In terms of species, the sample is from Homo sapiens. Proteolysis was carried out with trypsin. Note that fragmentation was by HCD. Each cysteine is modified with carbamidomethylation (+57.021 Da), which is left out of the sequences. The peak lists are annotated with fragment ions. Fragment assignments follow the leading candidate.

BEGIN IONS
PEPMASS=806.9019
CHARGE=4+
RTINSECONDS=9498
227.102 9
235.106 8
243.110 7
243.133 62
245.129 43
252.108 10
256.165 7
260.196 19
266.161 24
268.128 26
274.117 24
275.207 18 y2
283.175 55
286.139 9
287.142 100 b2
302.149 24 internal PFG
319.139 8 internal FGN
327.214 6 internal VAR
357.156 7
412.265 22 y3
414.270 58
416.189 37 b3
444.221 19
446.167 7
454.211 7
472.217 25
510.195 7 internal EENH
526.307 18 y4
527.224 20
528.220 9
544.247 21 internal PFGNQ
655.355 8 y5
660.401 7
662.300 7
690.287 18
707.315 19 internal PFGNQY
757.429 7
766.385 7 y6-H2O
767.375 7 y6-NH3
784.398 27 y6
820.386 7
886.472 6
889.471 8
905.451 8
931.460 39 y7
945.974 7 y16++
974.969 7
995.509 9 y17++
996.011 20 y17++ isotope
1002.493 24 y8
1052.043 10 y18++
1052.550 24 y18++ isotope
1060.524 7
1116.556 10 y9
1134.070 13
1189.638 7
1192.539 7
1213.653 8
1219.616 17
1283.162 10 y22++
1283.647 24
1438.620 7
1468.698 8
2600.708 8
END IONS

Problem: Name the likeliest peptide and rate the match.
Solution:
1. [+42.0106]-MIEPFGNQYIVARPVYSTNAFEENHKK [99%]

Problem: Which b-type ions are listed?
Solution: b2 and b3.

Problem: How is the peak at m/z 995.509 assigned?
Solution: The signal at m/z 995.509 corresponds to y17++, namely the last 17 residues (VARPVYSTNAFEENHKK), charge 2+.

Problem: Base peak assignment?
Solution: The ion observed at m/z 287.142 is b2. It represents the first 2 residues (MI), charge 1+.